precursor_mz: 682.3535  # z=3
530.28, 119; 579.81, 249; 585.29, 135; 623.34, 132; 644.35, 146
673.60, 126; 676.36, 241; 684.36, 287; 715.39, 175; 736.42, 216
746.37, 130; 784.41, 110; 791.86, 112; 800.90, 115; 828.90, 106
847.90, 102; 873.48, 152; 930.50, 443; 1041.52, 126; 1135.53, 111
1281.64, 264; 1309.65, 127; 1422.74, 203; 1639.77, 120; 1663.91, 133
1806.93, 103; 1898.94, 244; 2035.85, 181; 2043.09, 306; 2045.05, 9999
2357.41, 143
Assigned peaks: y9^2 (530.28), y10^2 (579.81), y5 (623.34), b6 (644.35), precursor-H2O^3 (676.36), b7 (715.39), y6 (736.42), b15-H2O^2 (746.37), b16^2 (828.90), y7 (873.48), y8 (930.50), y9-H2O (1041.52), a13 (1281.64), b13 (1309.65), b14 (1422.74), b16-NH3 (1639.77), b18 (1898.94), precursor (2045.05)
Leading candidate: (pyro)-QKLGPHAGDVEGHLSFLEK (0.99)
Chemical formula: C92H141N25O28; Theoretical neutral mass: 2044.0378 Da; Mass error: +0.4 ppm; Matched intensity: 87%; Cleavages seen: 10 of 18; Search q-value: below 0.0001; Order not shown by the fragments: Q1-H6, G8-D9, S15-F16, L17-E18

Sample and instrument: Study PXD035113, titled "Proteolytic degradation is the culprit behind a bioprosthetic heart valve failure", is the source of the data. Source species: Homo sapiens. The peptides result from digestion with trypsin. Measured on maXis.